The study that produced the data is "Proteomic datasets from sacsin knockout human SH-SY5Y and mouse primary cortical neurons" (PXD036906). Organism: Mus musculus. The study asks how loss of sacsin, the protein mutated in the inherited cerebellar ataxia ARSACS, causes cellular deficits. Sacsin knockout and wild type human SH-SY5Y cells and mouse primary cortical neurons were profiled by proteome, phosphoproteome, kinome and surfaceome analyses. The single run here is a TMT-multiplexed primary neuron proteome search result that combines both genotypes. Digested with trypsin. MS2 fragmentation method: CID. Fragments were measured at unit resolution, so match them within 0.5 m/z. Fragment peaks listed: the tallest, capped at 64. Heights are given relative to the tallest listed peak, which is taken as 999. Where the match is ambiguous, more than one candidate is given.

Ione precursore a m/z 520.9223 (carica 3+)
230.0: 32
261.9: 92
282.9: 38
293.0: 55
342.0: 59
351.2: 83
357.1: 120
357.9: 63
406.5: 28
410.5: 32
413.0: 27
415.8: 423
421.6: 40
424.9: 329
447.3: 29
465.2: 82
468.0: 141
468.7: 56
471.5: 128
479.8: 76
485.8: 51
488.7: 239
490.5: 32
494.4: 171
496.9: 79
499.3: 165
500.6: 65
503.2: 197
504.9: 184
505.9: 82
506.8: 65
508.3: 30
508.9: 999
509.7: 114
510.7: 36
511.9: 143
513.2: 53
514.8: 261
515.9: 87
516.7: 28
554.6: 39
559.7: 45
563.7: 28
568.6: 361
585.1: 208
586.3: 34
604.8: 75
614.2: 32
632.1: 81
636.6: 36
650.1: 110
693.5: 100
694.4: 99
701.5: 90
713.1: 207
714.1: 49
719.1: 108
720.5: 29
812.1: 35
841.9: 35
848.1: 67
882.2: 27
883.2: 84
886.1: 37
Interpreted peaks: 261.9 [y2] | 585.1 [y4] | 713.1 [y5] | 357.1 [y5++] | 421.6 [y6++] | 465.2 [y7++] | 632.1 [b4] | 719.1 [b5] | 488.7 [b7++] | 568.6 [b8++] | 650.1 [b9++] | 513.2 [b3-H2O] | 614.2 [b4-H2O] | 351.2 [b5-H2O++] | 415.8 [b6-H2O++] | 503.2 [a3] | 424.9 [b6++ or y3] | 514.8 [precursor-H2O+++] | 714.1 [y5 iso1]
Sequences that fit:
  [TMT6plex]-TLSTSEQC[Carbamidomethyl]YSR | 99%
Mods: a TMT 6/10/11-plex tag on the N-terminus and carbamidomethylation on C8 | Chemical formula: C61[13C]4H106N17[15N]O24S | Theoretical neutral mass: 1559.7453 Da | Precursor mass error: -0.1 ppm | Backbone bonds with an ion: 6 of 10 | Protein match: Protein Shroom2 (Shroom2, A2ALU4) | Species: Mus musculus | Neutral mass: 1559.745 Da | Order not fixed by the main ion series: T1-T4, S10-R11